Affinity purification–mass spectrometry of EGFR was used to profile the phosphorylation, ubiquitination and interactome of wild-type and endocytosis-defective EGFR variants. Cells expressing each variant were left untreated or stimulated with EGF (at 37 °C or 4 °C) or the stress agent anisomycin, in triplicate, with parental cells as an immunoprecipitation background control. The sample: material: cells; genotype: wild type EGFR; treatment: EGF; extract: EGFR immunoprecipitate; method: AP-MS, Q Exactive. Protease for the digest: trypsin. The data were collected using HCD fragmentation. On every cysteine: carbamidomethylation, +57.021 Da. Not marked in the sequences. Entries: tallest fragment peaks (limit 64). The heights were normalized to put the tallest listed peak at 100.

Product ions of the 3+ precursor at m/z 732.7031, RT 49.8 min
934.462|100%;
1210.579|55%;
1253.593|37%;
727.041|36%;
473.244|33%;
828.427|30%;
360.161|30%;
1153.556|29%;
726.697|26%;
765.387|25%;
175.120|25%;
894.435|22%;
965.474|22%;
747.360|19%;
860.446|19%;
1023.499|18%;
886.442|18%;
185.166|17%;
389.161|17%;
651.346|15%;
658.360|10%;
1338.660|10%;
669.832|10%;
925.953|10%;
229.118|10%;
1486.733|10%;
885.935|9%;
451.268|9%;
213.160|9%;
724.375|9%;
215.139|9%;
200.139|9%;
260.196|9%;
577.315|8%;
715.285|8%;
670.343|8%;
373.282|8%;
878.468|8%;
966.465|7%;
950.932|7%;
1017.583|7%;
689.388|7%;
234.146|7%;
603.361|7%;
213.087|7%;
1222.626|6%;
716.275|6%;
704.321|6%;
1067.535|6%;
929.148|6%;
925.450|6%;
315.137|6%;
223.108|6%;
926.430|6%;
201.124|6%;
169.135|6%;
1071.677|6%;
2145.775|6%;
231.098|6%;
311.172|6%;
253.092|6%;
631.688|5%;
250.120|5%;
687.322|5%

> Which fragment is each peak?
y1: 175.120
AK internal: 200.139
PN[Deamidated] internal: 213.087
b3-H2O: 311.172
y3: 451.268
y5: 651.346
PN[Deamidated]GIFK internal: 658.360
y12 2+: 669.832
prec-H2O 3+: 726.697
prec-NH3 3+: 727.041
y6: 765.387
y15 2+: 828.427
y16 2+: 885.935
y16 2+ isotope: 886.442
y7: 894.435
y17-H2O 2+: 925.450
y17-NH3 2+: 925.953
y17 2+: 934.462
y8: 965.474
y10: 1153.556
y11: 1210.579
y12: 1338.660

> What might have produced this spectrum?
EAKPN[Deamidated]GIFKGSTAENAEYLR
Conf.: 99%